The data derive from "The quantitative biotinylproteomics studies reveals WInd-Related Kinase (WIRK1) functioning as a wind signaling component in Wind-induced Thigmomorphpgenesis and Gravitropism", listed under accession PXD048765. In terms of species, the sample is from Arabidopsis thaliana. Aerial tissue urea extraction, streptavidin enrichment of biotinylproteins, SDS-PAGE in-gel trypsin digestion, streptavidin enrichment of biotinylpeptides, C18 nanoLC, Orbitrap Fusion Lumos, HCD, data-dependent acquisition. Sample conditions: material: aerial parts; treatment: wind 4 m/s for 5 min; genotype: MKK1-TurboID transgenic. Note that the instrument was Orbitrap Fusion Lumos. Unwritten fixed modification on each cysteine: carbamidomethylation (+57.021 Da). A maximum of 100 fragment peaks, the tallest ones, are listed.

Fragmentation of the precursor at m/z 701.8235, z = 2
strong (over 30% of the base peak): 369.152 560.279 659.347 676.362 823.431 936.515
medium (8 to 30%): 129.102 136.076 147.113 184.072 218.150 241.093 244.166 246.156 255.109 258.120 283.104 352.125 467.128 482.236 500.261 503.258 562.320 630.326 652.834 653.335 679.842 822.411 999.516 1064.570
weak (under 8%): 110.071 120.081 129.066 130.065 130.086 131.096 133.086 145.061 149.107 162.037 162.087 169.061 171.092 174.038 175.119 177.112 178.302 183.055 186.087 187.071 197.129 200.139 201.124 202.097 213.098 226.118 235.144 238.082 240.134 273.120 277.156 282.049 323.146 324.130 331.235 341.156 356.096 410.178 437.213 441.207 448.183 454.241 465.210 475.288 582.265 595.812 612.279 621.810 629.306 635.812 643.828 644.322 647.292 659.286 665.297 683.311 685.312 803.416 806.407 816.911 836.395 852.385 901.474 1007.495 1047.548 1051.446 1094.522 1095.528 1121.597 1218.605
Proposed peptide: NS(+79.97)GQIFNSGSLAK (0.99)
Modified residues: phosphorylation on S2
Chemical formula: C56H92N17O23P
Share of listed intensity explained: 48%
Backbone bonds with an ion: 10 of 12
Measured neutral mass: 1401.632 Da
Peak identities:
mz,ion
120.081,imm F
129.102,y1-H2O
130.086,y1-NH3
145.061,int(SG)
147.113,y1
184.072,b2-H3PO4
186.087,int(GQ)
200.139,y2-H2O
201.124,y2-NH3
218.150,y2
241.093,b3-H3PO4
282.049,b2
331.235,y3
369.152,b4-H3PO4
467.128,b4
475.288,y5
482.236,b5-H3PO4
503.258,int(QIFN)
562.320,y6
595.812,y12-H3PO4++
629.306,b6-H3PO4
652.834,prec-H3PO4++
653.335,prec-H3PO4++ isotope
676.362,y7
806.407,y8-NH3
823.431,y8
936.515,y9
1047.548,y10-NH3
1064.570,y10
1121.597,y11